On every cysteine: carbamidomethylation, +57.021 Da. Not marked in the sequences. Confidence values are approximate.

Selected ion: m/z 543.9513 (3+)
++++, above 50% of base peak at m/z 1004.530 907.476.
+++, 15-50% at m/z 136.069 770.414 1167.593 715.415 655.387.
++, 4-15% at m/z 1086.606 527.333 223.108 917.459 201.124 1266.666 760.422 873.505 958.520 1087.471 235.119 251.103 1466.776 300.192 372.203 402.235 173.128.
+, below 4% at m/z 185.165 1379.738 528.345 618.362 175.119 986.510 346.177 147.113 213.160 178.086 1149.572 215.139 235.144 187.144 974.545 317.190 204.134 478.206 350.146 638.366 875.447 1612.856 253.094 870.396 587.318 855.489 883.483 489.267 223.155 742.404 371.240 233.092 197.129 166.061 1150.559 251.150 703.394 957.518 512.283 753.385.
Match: YSIVYPHDQPLAAR
Estimated probability: 99%
Modifications: none; Molecular formula: C75H112N20O21; Calculated mass: 1628.8311 Da; Error: +0.6 ppm; Intensity explained: 66%; From protein: Sarcosine dehydrogenase, mitochondrial (g.16468, A0A1B6G339); Position in protein: 234-247
Peak assignments: int(SI-CO) (173.13), y(1)+ (175.12), int(IV-CO) (185.17), int(SI) (201.12), int(IV) (213.16), a(2)+ (223.11), b(2)-H2O+ (233.09), int(PH) (235.12), b(2)+ (251.10), int(HD) (253.09), int(SIV) (300.19), y(3)+ (317.19), b(3)-H2O+ (346.18), int(PHD) (350.15), int(PHDQ) (478.21), y(5)+ (527.33), y(6)-NH3+ (638.37), y(6)+ (655.39), y(7)-NH3+ (753.39), y(7)+ (770.41), y(8)+ (907.48), y(9)-H2O+ (986.51), y(9)+ (1004.53), y(10)-H2O+ (1149.57), y(10)-NH3+ (1150.56), y(10)+ (1167.59), y(11)+ (1266.67), y(12)+ (1379.74), y(13)+ (1466.78)
Looks chimeric with: KGWPPGFIGK [z=2] - y(1)+ (147.11), y(2)+ (204.13), b(3)+ (372.20), y(6)+ (618.36), y(7)+ (715.42), b(8)+ (883.48), y(9)+ (958.52)

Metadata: Sample conditions: organism: Cuerna striata; material: spermatostyles (pooled from several males); extract: SDS-PAGE gel slice, in-gel tryptic digest; fraction: gel slice 3. The protein sample was treated with trypsin for digestion. Mass spectrometer: Orbitrap Fusion Lumos.